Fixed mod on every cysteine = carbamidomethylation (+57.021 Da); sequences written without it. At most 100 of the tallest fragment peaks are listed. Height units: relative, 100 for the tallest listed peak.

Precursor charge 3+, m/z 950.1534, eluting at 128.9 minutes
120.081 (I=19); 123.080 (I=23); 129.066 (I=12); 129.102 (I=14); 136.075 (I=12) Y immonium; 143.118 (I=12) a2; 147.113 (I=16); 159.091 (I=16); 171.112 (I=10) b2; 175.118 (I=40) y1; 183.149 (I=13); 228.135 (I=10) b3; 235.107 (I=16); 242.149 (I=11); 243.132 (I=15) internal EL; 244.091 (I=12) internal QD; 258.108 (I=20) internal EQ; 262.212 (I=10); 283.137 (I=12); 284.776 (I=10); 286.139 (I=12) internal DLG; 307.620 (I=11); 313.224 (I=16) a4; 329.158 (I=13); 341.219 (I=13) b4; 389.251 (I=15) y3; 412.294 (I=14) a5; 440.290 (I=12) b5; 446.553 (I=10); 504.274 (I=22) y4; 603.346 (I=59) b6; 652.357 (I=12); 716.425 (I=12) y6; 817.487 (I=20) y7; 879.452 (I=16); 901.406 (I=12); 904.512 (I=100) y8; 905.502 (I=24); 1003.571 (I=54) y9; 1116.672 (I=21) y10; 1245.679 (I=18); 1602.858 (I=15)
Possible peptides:
  GLGLVYDLGSEQDQQELVSTLVDTLR - 0.99
Molecular formula: C123H202N32O45
Matched intensity: 63%
Bond coverage: 13 of 25
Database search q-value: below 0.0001
Precursor neutral mass: 2847.438 Da
Residues the ladder does not order: G1-L2, D7-E16, L21-V22, T24-L25

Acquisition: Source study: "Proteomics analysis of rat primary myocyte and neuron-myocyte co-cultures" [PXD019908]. Origin (species): Rattus norvegicus. Enzyme: trypsin. Tandem mass spectra were obtained on Q Exactive.